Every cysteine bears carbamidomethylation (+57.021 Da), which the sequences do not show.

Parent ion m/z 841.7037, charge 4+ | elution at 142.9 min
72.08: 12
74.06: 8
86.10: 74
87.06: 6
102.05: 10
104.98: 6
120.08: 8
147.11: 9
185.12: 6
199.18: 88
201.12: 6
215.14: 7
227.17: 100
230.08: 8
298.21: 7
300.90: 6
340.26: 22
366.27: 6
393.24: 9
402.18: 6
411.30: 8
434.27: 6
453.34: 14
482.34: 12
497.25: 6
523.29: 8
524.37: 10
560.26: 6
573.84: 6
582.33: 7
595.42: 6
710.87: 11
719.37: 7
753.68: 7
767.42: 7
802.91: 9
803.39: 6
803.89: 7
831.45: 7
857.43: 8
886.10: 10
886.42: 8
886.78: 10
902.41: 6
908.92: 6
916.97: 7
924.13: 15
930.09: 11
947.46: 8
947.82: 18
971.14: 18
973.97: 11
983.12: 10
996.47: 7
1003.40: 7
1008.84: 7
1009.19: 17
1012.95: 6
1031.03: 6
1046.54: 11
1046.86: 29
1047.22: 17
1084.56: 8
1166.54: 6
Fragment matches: 72.08 Imm-V; 74.06 y1²⁺; 86.10 Imm-L/I; 87.06 Imm-N; 102.05 Imm-E; 147.11 y1; 199.18 a2; 227.17 b2; 230.08 internal DN; 298.21 internal LLA; 340.26 b3; 453.34 b4; 523.29 y9²⁺; 524.37 b5; 595.42 b6; 802.91 y14²⁺; 886.10 y24³⁺; 947.46 y26³⁺; 971.14 y27³⁺; 973.97 y17²⁺; 1008.84 y28³⁺; 1046.54 y29³⁺
Proposed sequence: ILLLAALSEGTTVLDNLLDSEDIHYMLGALK + a sodium ion in place of a proton (+21.982 Da) (site open)
Est. probability: 0.40
Neutral mass: 3362.786 Da

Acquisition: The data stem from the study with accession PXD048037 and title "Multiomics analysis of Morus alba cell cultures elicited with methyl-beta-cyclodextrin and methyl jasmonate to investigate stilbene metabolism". Material from Morus alba was analysed. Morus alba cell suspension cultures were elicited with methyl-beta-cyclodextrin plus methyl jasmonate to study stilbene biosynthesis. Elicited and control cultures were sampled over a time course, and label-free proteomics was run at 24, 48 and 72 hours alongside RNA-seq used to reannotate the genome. Experimental condition: material: suspension culture cells; extract: total protein, phenol extraction, tryptic digest; treatment: control (unelicited); time: 24 h. enzyme=trypsin. The instrument was 6550 iFunnel Q-TOF LC/MS, and the fragmentation method was CID.